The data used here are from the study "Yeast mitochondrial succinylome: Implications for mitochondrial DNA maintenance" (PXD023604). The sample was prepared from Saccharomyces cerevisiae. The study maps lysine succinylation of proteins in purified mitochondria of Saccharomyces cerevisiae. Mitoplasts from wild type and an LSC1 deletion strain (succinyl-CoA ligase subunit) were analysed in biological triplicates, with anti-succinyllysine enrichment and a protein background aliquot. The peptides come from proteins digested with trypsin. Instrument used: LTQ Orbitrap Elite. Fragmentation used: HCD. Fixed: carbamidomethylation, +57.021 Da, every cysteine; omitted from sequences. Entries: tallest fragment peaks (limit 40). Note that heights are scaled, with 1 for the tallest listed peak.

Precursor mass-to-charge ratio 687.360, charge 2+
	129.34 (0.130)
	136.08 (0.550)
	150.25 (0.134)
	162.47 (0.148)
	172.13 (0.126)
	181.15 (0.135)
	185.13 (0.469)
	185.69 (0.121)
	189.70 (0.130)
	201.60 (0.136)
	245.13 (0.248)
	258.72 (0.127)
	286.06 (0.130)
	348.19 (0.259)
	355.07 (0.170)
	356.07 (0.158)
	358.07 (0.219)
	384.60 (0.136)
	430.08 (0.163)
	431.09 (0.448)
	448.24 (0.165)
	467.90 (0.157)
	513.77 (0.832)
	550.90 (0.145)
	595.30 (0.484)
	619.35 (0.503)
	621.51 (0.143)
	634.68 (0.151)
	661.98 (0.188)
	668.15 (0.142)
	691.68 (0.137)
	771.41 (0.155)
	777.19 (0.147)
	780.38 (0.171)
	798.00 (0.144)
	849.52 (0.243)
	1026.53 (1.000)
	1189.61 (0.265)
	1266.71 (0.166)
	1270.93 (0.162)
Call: IAYPFYPFKK[Succinyl]
Certainty: 60%
Competing matches: IAYPFYPFK[Succinyl]K (25%)
Localization is not certain.
From protein: Small ribosomal subunit protein mS45 (MRPS35, P53292)
Position in protein: 32-41
Organism: Saccharomyces cerevisiae
Measured neutral mass: 1372.705 Da
Annotation (top candidate): 136.08: imm. Y, 185.13: b2, 245.13: internal PF, 348.19: b3, 513.77: y7++, 595.30: y8++, 619.35: y4, 1026.53: y7, 1189.61: y8